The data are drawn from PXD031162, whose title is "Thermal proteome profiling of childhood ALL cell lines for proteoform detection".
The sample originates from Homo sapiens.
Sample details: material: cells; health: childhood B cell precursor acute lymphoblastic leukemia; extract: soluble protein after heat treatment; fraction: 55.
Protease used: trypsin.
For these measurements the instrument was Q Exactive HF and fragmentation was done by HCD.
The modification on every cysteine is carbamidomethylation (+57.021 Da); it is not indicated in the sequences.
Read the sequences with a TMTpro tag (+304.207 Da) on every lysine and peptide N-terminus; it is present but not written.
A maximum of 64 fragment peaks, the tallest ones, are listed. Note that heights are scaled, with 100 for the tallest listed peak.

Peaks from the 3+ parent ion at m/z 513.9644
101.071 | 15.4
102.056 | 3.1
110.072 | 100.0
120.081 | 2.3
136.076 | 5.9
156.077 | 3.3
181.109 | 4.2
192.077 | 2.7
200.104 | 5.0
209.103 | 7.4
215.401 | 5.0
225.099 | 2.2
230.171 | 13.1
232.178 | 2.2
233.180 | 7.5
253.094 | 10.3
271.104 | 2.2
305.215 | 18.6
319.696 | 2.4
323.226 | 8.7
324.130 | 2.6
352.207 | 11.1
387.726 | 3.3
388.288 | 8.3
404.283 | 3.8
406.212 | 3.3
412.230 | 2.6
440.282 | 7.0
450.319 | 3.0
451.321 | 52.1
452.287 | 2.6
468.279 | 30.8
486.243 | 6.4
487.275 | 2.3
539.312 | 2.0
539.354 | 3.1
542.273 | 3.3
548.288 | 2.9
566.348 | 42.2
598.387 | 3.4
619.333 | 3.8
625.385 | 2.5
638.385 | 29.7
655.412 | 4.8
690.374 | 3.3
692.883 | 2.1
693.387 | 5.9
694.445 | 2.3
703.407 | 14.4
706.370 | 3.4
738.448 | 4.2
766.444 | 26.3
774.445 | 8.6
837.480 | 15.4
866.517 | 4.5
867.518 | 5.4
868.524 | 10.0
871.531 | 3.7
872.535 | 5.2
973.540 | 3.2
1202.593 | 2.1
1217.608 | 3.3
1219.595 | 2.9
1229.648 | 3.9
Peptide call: YVAQAHDK
Match confidence: 0.99
Precursor error: +0.7 ppm
Intensity explained: 72%
Bond coverage: 7 of 7
Protein: Heat shock protein 75 kDa, mitochondrial (TRAP1, Q12931)
Residues: 317-324
Protein's organism: Homo sapiens
Observed mass: 1538.871 Da
Order taken from the database: none
Peaks accounted for: {"101.071": "immonium Q", "110.072": "immonium H", "136.076": "immonium Y", "181.109": "AH-CO internal", "200.104": "AQ internal", "209.103": "AH internal", "225.099": "HD-CO internal", "253.094": "HD internal", "305.215": "intact tag", "324.130": "AHD internal", "352.207": "y3++", "387.726": "y4++", "440.282": "a1", "451.321": "y1", "468.279": "b1", "487.275": "y6++", "539.354": "a2", "566.348": "y2", "638.385": "b3", "703.407": "y3", "738.448": "a4", "766.444": "b4", "774.445": "y4", "837.480": "b5", "973.540": "y6"}